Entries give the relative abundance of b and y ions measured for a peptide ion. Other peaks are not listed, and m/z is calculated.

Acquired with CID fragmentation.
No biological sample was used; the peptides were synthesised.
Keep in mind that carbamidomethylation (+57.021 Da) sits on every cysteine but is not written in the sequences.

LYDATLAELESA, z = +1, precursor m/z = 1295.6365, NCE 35
1119.557=100 "b10", 1206.589=89 "b11", 990.514=56 "b9", 877.430=40 "b8", 748.388=16 "b7", 833.425=3 "y8", 677.350=2 "b6"

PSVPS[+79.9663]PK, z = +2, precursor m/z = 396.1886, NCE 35
347.662=100 "y6(2+)", 244.166=12 "y2", 508.217=11 "y4", 185.092=4 "b2", 284.160=4 "b3", 381.213=4 "b4", 607.285=4 "y5", 694.317=4 "y6", 411.164=2 "y3"

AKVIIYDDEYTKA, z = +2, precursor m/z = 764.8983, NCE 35
1004.421=100 "y8", 1117.505=70 "y9", 1230.589=52 "y10", 1329.657=46 "y11", 1311.647=33 "b11", 525.376=30 "b5", 841.357=27 "y7", 412.292=22 "b4", 726.330=22 "y6", 688.439=19 "b6",
729.380=19 "y12(2+)", 720.374=16 "b12(2+)", 803.466=16 "b7", 482.261=15 "y4", 611.304=14 "y5", 918.493=14 "b8", 1210.599=14 "b10", 299.208=9 "b3", 1047.536=9 "b9", 319.198=3 "y3",
656.327=3 "b11(2+)", 605.803=2 "b10(2+)", 344.723=1 "b6(2+)", 559.256=1 "y9(2+)"

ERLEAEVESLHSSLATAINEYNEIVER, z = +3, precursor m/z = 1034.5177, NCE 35
1165.548=100 "y9", 969.002=92 "b18(2+)", 1278.632=89 "y10", 826.418=86 "b15(2+)", 912.460=80 "b17(2+)", 1349.670=67 "y11", 1450.717=55 "y12", 725.862=45 "y12(2+)", 876.942=42 "b16(2+)", 1156.584=42 "b10",
1521.754=38 "y13", 922.463=37 "y7", 790.899=36 "b14(2+)", 904.955=36 "y16(2+)", 1293.643=32 "b11", 817.923=28 "y14(2+)", 827.426=26 "b7", 1399.696=26 "b25(2+)", 956.468=22 "b8", 1051.505=22 "y8",
973.484=21 "y17(2+)", 647.325=20 "b11(2+)", 690.841=20 "b12(2+)", 1464.217=20 "b26(2+)", 1172.077=18 "b21(2+)", 734.357=17 "b13(2+)", 759.400=17 "y6", 1090.545=17 "b20(2+)", 1352.159=14 "y24(2+)", 1026.024=13 "b19(2+)",
1229.098=12 "b22(2+)", 1808.902=11 "y16", 516.314=9 "y4", 728.357=9 "b6", 1721.870=9 "y15", 403.230=8 "y3", 1287.638=8 "y23(2+)", 1634.838=8 "y14", 1187.598=7 "y21(2+)", 645.357=5 "y5",
761.381=5 "y13(2+)", 1073.542=5 "y19(2+)", 1408.701=5 "y25(2+)", 528.278=4 "b4", 1043.500=4 "b9", 1138.064=4 "y20(2+)", 1580.792=4 "b14", 304.162=3 "y2", 399.235=3 "b3", 599.315=3 "b5",
1252.119=3 "y22(2+)", 1380.675=3 "b12", 1651.829=3 "b15", 583.278=1 "y9(2+)", 639.820=1 "y10(2+)"

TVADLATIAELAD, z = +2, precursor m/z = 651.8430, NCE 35
518.246=100 "y5", 785.440=64 "b8", 571.309=60 "b6", 732.377=60 "y7", 631.330=56 "y6", 985.520=32 "b10", 1098.604=28 "b11", 803.415=24 "y8", 856.477=20 "b9", 318.166=16 "y3",
447.209=16 "y4", 500.271=12 "b5", 672.356=12 "b7", 272.160=4 "b3"

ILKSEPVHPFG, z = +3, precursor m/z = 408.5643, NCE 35
556.288=100 "y5", 499.259=70 "y9(2+)", 327.174=43 "y6(2+)", 452.766=35 "b8(2+)", 320.160=34 "y3", 227.175=28 "b2", 574.827=22 "b10(2+)", 653.341=22 "y6", 286.176=16 "b5(2+)", 501.293=13 "b9(2+)",
571.345=11 "b5", 334.703=9 "b6(2+)", 391.695=5 "y7(2+)", 457.219=4 "y4", 767.466=4 "b7", 869.415=4 "y8", 223.108=3 "y2", 355.270=3 "b3", 384.237=3 "b7(2+)", 442.302=3 "b4",
278.648=2 "y5(2+)", 435.211=2 "y8(2+)", 668.398=2 "b6", 229.113=1 "y4(2+)"

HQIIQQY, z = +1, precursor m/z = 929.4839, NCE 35
748.410=100 "b6", 620.352=51 "b5", 492.293=43 "b4", 379.209=30 "b3", 664.366=12 "y5", 792.425=9 "y6", 266.125=5 "b2", 310.140=4 "y2", 438.198=3 "y3", 551.282=2 "y4"

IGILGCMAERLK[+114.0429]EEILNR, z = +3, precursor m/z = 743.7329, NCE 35
916.959=100 "y14(2+)", 973.501=43 "y15(2+)", 728.892=23 "b12(2+)", 773.415=19 "y6", 808.433=19 "y12(2+)", 888.448=18 "y13(2+)", 1058.554=17 "y17(2+)", 707.394=16 "y10(2+)", 644.373=14 "y5", 642.873=11 "y9(2+)",
284.197=9 "b3", 793.413=8 "b13(2+)", 1015.553=8 "y7", 515.330=7 "y4", 1030.043=7 "y16(2+)", 551.281=6 "b10(2+)", 914.476=6 "b15(2+)", 971.018=6 "b16(2+)", 397.281=5 "b4", 402.246=5 "y3",
614.333=5 "b6", 945.453=5 "b9", 454.302=4 "b5", 508.280=4 "y7(2+)", 607.823=4 "b11(2+)", 857.934=4 "b14(2+)", 1128.637=4 "y8", 1214.638=4 "b11", 564.822=3 "y8(2+)", 816.411=3 "b8",
1028.040=3 "b17(2+)", 1101.554=3 "b10", 289.162=2 "y2", 258.169=1 "y4(2+)"

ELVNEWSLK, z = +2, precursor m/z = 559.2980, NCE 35
776.394=100 "y6", 533.308=75 "y4", 347.229=52 "y3", 438.235=49 "y7(2+)", 662.351=41 "y5", 875.462=35 "y7", 243.134=11 "b2", 260.197=10 "y2", 342.202=5 "b3", 858.399=5 "b7",
388.701=3 "y6(2+)", 585.288=3 "b5", 771.367=3 "b6", 971.483=2 "b8", 456.245=1 "b4", 494.777=1 "y8(2+)"